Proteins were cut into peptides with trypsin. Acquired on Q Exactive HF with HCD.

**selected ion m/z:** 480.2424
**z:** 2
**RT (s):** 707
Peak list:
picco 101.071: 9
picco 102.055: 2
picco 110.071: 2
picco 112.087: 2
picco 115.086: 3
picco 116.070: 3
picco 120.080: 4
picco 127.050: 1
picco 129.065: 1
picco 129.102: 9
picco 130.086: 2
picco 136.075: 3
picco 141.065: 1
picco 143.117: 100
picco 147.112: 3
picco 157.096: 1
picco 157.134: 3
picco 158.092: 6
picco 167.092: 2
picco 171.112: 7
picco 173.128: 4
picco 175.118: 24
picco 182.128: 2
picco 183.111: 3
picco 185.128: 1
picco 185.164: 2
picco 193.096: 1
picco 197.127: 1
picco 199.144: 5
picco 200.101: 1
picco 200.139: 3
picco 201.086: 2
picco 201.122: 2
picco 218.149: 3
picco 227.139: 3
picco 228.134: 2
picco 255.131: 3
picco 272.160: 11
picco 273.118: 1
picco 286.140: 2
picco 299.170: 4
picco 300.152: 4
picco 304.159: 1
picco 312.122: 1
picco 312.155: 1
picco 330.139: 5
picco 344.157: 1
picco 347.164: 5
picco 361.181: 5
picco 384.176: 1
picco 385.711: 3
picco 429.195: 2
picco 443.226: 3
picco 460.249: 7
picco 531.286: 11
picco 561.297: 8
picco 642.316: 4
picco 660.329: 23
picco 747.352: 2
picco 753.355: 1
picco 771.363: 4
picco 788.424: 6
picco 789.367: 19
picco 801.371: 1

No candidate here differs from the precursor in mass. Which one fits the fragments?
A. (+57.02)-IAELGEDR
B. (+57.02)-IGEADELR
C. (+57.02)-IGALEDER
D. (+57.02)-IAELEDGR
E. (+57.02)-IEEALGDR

E, namely (+57.02)-IEEALGDR. Matching the b and y ions to the spectrum gives 3 for A, 4 for B, 6 for C, 4 for D and 9 for E.

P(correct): 0.90
Annotated peaks: 102.055 Imm-E, 112.087 Imm-R-17, 143.117 a1, 157.134 internal AL-28, 158.092 y1-17, 171.112 b1, 175.118 y1, 185.128 internal AL, 201.086 internal EA, 272.160 a2, 273.118 y2-17, 286.140 internal LGD, 300.152 b2, 330.139 y3-17, 347.164 y3, 429.195 b3, 443.226 y4-17, 460.249 y4, 531.286 y5, 642.316 y6-18, 660.329 y6, 771.363 y7-18, 789.367 y7